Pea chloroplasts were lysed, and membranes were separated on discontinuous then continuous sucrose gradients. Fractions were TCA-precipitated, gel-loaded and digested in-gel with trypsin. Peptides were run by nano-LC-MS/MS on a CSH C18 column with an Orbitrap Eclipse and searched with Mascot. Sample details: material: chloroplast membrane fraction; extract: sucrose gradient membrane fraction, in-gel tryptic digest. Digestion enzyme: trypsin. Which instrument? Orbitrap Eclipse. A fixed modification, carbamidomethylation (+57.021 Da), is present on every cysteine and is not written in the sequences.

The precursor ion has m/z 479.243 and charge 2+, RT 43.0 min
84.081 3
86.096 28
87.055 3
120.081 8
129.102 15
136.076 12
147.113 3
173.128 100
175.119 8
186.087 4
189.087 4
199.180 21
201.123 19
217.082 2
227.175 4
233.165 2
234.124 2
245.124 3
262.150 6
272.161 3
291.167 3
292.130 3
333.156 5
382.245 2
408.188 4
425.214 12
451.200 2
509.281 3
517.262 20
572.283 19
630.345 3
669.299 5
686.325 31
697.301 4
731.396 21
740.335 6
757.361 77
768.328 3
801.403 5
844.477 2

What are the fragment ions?
175.119 (y1 +R), 262.150 (y2 +S), 425.214 (y3 +Y), 572.283 (y4 +F), 686.325 (y5 +N), 757.361 (y6 +A), 201.123 (b2 +SL), 272.161 (b3 +A), 245.124 (y2-NH3), 408.188 (y3-NH3), 669.299 (y5-NH3), 740.335 (y6-NH3), 173.128 (a2), 186.087 (AN internal), 333.156 (ANF internal), 86.096 (imm(L/I)), 87.055 (imm(N)), 120.081 (imm(F)), 136.076 (imm(Y))

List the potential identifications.
SLANFYSR - 99%

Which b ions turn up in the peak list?
b2 and b3.

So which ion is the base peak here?
The ion a2 gives the peak at m/z 173.128; it corresponds to the first 2 residues (SL), charge 1+, minus CO.

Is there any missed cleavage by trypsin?
Zero missed sites.

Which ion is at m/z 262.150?
The peak at m/z 262.150 belongs to y2, i.e. the last 2 residues (SR), charge 1+.